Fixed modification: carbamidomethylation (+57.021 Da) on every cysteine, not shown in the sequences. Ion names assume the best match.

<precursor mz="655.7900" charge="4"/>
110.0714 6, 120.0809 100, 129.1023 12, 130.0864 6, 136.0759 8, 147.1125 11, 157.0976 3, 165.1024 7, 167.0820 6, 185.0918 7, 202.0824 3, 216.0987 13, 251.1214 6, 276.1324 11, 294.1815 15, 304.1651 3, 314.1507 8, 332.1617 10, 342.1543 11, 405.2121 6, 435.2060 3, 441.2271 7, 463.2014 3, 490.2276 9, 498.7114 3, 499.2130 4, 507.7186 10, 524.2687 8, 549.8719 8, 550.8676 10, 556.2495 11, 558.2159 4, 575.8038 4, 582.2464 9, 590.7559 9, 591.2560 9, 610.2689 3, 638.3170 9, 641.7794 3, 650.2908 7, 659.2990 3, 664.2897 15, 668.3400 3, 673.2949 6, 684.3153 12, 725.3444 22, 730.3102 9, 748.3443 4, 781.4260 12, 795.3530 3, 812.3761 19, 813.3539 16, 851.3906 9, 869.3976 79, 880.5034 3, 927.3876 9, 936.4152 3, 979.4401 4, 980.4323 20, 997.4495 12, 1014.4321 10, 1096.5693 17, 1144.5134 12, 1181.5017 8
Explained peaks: 110.0714 = imm H, 120.0809 = imm F, 129.1023 = y1-18, 130.0864 = y1-17, 147.1125 = y1, 157.0976 = int SP-28, 167.0820 = int SP-18, 185.0918 = int SP, 202.0824 = int NS, 216.0987 = int NT, 276.1324 = int FQ, 294.1815 = y2, 314.1507 = int PSF-18, 332.1617 = int PSF, 342.1543 = b3, 405.2121 = y3-18, 435.2060 = y8^2+, 441.2271 = b4, 463.2014 = int PSFM, 490.2276 = y9-18^2+, 498.7114 = b9-18^2+, 499.2130 = b9-17^2+, 507.7186 = b9^2+, 524.2687 = y4, 556.2495 = b5, 590.7559 = b11-18^2+, 591.2560 = b11-17^2+, 610.2689 = int PSFMF, 638.3170 = y5, 664.2897 = b12-18^2+, 673.2949 = b12^2+, 684.3153 = b6, 725.3444 = y6, 730.3102 = b13-17^2+, 795.3530 = b7-18, 812.3761 = y7, 813.3539 = b7, 851.3906 = y8-18, 869.3976 = y8, 927.3876 = b8, 979.4401 = y9-18, 980.4323 = y9-17, 997.4495 = y9, 1014.4321 = b9, 1144.5134 = y10, 1181.5017 = b11-17
First choice: FGHVDQENSPSFMFQGSSNTEFK
Confidence: very high
Lower-ranked matches: n/a
Modified residues: none
Formula: C115H162N30O39S
Precursor mass error: -1.0 ppm
Backbone bonds with an ion: 17 of 22
Source protein: E3 SUMO-protein ligase RanBP2 (RANBP2, P49792)
Location: 1861-1883
Organism: Homo sapiens
Stretches of unproven order: F1-H3, P10-F12, T20-E21

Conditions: Source organism: Homo sapiens. Proteins were digested with trypsin. The method of fragmentation was HCD.